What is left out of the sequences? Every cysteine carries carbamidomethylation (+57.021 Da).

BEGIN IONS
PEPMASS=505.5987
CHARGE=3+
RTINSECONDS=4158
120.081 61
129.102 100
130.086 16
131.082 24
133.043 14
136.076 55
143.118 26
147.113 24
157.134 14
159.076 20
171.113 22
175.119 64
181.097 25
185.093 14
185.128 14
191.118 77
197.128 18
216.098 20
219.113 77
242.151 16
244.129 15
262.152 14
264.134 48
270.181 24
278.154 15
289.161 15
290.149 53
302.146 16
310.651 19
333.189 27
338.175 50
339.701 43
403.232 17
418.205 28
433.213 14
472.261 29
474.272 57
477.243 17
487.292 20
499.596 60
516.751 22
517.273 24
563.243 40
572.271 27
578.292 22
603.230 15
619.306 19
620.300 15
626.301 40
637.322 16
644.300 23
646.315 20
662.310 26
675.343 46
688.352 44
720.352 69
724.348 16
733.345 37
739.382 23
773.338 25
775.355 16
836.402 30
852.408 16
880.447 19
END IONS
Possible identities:
* QLIQKEEEVENR: firm, 99%
Theoretical neutral mass: 1513.7736 Da; Mass error: +0.4 ppm; Intensity explained: 16%; Cleavages seen: 8 of 11; Observed mass: 1513.774 Da
Peak assignments: 175.119 = y1; 242.151 = b2; 289.161 = y2; 418.205 = y3; 499.596 = p-H2O³⁺; 516.751 = y8²⁺; 517.273 = y4; 572.271 = y9-NH3²⁺; 637.322 = y10²⁺; 646.315 = y5; 775.355 = y6

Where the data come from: The study examines how naturally resistant marine Synechococcus cyanobacteria resist infection by specialist and generalist cyanophages, and whether resistance acts outside the cell (blocking entry) or inside it (arrest during infection). Proteomics was run on cyanobacterial cultures infected with cyanophages, plus an uninfected culture. Conditions of this sample: organism: Synechococcus; treatment: cyanophage infection. The protease used was trypsin. Data were collected with HCD fragmentation on Q Exactive.